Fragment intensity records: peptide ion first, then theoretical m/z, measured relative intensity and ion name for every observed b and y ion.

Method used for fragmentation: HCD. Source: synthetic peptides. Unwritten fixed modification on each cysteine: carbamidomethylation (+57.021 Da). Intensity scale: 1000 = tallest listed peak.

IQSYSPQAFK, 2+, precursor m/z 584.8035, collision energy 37
590.330 | 1000 "y5",
927.457 | 448 "y8",
242.150 | 427 "b2",
365.218 | 395 "y3",
677.362 | 338 "y6",
147.113 | 234 "y1",
294.181 | 195 "y2",
840.425 | 129 "y7",
329.182 | 83 "b3",
493.277 | 74 "y4",
295.668 | 45 "y5^2",
1055.516 | 28 "y9",
1022.494 | 9 "b9",
579.277 | 4 "b5"

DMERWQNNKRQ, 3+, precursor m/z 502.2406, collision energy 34
147.076 | 1000 "y1",
629.824 | 625 "y9^2",
565.302 | 172 "y8^2",
659.358 | 157 "y5",
545.315 | 139 "y4",
431.272 | 120 "y3",
695.344 | 96 "y10^2",
303.178 | 81 "y2",
247.075 | 70 "b2",
532.218 | 61 "b4",
330.183 | 42 "y5^2"

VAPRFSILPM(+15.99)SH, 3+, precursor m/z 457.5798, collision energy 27
600.813 | 1000 "y10^2",
487.197 | 698 "y4",
771.451 | 299 "b7",
171.113 | 244 "b2",
636.332 | 188 "y11^2",
244.102 | 167 "y4^2",
156.077 | 151 "y1",
243.109 | 144 "y2",
658.367 | 86 "b6",
600.281 | 75 "y5",
390.144 | 43 "y3",
300.644 | 40 "y5^2",
884.535 | 34 "b8",
329.687 | 23 "b6^2",
386.229 | 9 "b7^2",
552.287 | 7 "y9^2",
571.335 | 6 "b5",
947.466 | 5 "y8",
713.365 | 5 "y6",
424.267 | 5 "b4",
442.771 | 3 "b8^2",
268.166 | 1 "b3"

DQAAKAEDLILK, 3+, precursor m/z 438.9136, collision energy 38
147.113 | 1000 "y1",
260.197 | 952 "y2",
801.472 | 529 "y7",
244.093 | 444 "b2",
373.281 | 353 "y3",
465.287 | 228 "y8^2",
486.365 | 212 "y4",
730.435 | 187 "y6",
601.392 | 178 "y5",
315.130 | 95 "b3",
929.567 | 74 "y8",
500.806 | 73 "y9^2",
536.324 | 41 "y10^2",
585.299 | 32 "b6",
829.369 | 31 "b8",
386.167 | 28 "b4",
187.144 | 23 "y3^2",
243.686 | 16 "y4^2",
1000.604 | 11 "y9",
714.342 | 10 "b7"

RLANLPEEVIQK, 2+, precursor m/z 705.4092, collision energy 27
1135.647 | 1000 "b10",
1022.563 | 901 "b9",
923.495 | 637 "b8",
275.171 | 470 "y2",
1263.706 | 383 "b11",
568.357 | 330 "b5",
388.255 | 293 "y3",
511.785 | 286 "b9^2",
462.251 | 279 "b8^2",
147.113 | 263 "y1",
794.452 | 206 "b7",
487.324 | 151 "y4",
842.462 | 141 "y7",
616.366 | 78 "y5",
455.272 | 40 "b4",
632.356 | 33 "b11^2",
341.230 | 32 "b3",
333.208 | 30 "b6^2",
397.730 | 27 "b7^2",
955.546 | 25 "y8",
1253.710 | 16 "y11",
270.192 | 13 "b2",
1069.589 | 10 "y9"

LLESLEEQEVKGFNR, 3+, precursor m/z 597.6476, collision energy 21
782.884 | 1000 "y13^2",
718.362 | 312 "y12^2",
227.175 | 258 "b2",
618.304 | 143 "y10^2",
839.426 | 104 "y14^2",
674.846 | 75 "y11^2",
356.218 | 52 "b3",
553.783 | 45 "y9^2",
443.250 | 18 "b4",
556.334 | 15 "b5",
493.252 | 15 "y4",
425.233 | 14 "y7^2",
489.262 | 13 "y8^2",
311.177 | 7 "y5^2",
360.711 | 7 "y6^2",
685.377 | 5 "b6",
621.347 | 4 "y5",
720.415 | 4 "y6",
175.119 | 3 "y1",
814.419 | 3 "b7",
289.162 | 2 "y2",
849.458 | 2 "y7",
436.230 | 2 "y3",
1170.589 | 2 "b10"